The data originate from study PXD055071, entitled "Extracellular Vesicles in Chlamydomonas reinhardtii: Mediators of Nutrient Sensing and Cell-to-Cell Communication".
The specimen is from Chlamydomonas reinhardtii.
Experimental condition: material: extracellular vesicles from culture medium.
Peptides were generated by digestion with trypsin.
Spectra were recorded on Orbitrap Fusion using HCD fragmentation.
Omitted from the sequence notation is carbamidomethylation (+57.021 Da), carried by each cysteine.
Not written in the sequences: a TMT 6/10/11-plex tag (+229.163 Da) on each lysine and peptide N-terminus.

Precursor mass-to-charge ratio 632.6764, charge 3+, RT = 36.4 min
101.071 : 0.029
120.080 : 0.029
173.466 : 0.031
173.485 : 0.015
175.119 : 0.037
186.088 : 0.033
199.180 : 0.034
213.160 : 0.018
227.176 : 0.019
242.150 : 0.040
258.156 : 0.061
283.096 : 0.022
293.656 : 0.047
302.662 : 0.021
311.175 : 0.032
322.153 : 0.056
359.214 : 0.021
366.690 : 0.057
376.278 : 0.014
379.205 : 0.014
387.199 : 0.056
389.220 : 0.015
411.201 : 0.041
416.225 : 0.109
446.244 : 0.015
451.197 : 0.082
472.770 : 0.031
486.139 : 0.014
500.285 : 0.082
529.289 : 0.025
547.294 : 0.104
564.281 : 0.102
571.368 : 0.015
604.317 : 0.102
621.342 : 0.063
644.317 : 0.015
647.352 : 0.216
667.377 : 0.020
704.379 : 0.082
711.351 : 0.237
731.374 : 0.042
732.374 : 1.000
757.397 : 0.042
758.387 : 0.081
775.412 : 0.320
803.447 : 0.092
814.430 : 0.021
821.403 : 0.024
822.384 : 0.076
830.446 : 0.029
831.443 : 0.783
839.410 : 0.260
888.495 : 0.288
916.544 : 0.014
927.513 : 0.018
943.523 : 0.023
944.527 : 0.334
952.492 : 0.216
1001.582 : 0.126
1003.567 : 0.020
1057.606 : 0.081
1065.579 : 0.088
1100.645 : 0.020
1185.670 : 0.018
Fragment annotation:
mz,ion
175.119,y1
322.153,y2
451.197,y3
564.281,y4
711.351,y5
839.410,y6
952.492,y7
1065.579,y8
359.214,b1
446.244,b2
547.294,b3
604.317,b4
732.374,b5
831.443,b6
944.527,b7
1057.606,b8
1185.670,b9
258.156,y2-CH4SO
387.199,y3-CH4SO
500.285,y4-CH4SO
647.352,y5-CH4SO
775.412,y6-CH4SO
821.403,y6-H2O
822.384,y6-NH3
411.201,y6-H2O++
888.495,y7-CH4SO
1001.582,y8-CH4SO
1100.645,y9-CH4SO
704.379,a5
803.447,a6
186.088,internal-GQ
199.180,internal-LL-CO
213.160,internal-VL
227.176,internal-LL
242.150,internal-LQ
389.220,internal-LQF
101.071,imm(Q)
120.080,imm(F)
ID: ESTGQVLLQFLEM[Oxidation]R
Conf.: 0.99
Runners-up: -
Modified residues: oxidation on M13; Monoisotopic mass: 1895.0025 Da; Error: +2.5 ppm; Share of listed intensity explained: 86%; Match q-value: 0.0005; Protein's organism: Chlamydomonas reinhardtii